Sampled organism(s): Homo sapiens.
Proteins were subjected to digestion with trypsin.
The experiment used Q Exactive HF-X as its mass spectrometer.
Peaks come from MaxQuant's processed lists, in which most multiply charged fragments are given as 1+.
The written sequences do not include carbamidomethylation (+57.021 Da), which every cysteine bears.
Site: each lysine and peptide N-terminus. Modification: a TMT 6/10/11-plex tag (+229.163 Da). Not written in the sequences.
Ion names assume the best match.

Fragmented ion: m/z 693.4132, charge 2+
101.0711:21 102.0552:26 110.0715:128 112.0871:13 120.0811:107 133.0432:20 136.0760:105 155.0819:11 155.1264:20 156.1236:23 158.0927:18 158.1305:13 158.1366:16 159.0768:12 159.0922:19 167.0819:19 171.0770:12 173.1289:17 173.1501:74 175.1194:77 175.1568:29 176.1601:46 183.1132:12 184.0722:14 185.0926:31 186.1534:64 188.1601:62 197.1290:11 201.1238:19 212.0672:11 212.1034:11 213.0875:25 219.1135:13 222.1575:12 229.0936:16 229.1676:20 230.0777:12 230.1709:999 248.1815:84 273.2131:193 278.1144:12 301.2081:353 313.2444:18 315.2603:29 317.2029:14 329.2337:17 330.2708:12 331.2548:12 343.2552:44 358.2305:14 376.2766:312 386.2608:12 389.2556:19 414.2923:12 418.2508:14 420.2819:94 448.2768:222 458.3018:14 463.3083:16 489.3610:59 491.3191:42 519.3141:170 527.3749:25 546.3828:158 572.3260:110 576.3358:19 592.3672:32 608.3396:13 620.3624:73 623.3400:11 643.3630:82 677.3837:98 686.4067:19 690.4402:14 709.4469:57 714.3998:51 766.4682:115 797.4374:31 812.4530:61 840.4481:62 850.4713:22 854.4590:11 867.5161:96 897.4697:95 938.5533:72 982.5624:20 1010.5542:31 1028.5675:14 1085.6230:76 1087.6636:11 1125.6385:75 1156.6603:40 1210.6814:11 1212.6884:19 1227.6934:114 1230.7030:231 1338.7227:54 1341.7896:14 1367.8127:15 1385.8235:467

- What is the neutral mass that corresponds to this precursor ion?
  1384.812 Da, the result of (m/z minus 1.00728) times 2.

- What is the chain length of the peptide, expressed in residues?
  Length: 9 residues.

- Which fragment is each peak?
  230.17 intact tag, 1385.82 parent, 301.21 b1, 376.28 y1, 448.28 b2, 273.21 a1, 519.31 b3, 546.38 y3, 766.47 y5, 120.08 Imm-F, 136.08 Imm-Y, 677.38 b5, 867.52 y6, 897.47 b7, 420.28 a2, 1085.62 y8, 620.36 b4, 938.55 y7, 840.45 b6, 812.45 a6, 489.36 y2, 709.45 y4, 491.32 a3, 592.37 a4, 1010.55 b8, 982.56 a8, 219.11 int FA, 278.11 int GYG, 159.08 int TG

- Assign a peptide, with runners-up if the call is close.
  AFATGYGLK
Confidence in the match: firm, 99%